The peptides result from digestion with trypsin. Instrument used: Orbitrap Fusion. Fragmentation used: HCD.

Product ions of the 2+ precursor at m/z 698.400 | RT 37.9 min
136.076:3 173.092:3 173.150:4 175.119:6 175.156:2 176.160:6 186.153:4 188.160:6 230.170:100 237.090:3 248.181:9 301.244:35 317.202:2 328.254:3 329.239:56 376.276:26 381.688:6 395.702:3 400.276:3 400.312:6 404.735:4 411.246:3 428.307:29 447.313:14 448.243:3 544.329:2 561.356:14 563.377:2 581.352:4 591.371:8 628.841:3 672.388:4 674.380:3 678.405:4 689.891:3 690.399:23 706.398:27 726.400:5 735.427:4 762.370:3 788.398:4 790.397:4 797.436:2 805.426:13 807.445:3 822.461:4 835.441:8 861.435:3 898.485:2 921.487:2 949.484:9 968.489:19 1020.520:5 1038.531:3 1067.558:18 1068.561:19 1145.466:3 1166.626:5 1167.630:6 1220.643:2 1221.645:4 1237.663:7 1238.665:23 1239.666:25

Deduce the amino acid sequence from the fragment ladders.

Precursor record: m/z 698.400 | charge 2+ | neutral mass 1394.785 Da.

Stepping through the y ions from the C-terminus, beginning from water plus a proton (19.018):
y1 376.276: +357.258 = K(+229.16)
y2 447.313: +71.037 = A
y3 561.356: +114.043 = N
y4 690.399: +129.043 = E
y5 805.426: +115.027 = D
y6 968.489: +163.063 = Y
y7 1067.558: +99.069 = V
Interval from the last y ion to the full peptide (MH+): 328.23 = V with the terminal +229.16

Reading from the N-terminal end, the b series starts at a proton (1.007):
b1 329.239: +328.232 = V with the terminal +229.16
b2 428.307: +99.068 = V
b3 591.371: +163.064 = Y
b4 706.398: +115.027 = D
b5 835.441: +129.043 = E
b6 949.484: +114.043 = N
b7 1020.520: +71.036 = A
(MH+ - H2O) less the final b ion: 357.26 = K(+229.16)

Result: (tmt)-VVYDENAK(tmt), 1394.781 Da (calculated).

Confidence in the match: 99%
What each peak is:
tag ion	230.17
b1	329.24
a1	301.24
b2	428.31
b4	706.40
y1	376.28
y4	690.40
y6	968.49
y7 iso1	1068.56
y7	1067.56
y2	447.31
y3	561.36
y5	805.43
b6	949.48
b3	591.37
b5	835.44
a2	400.31
b7	1020.52
a4	678.41
y4-H2O	672.39
y5-NH3	788.40
a5	807.45
Y immonium	136.08
prec-NH3++	689.89
a3	563.38
y3-NH3	544.33
a6	921.49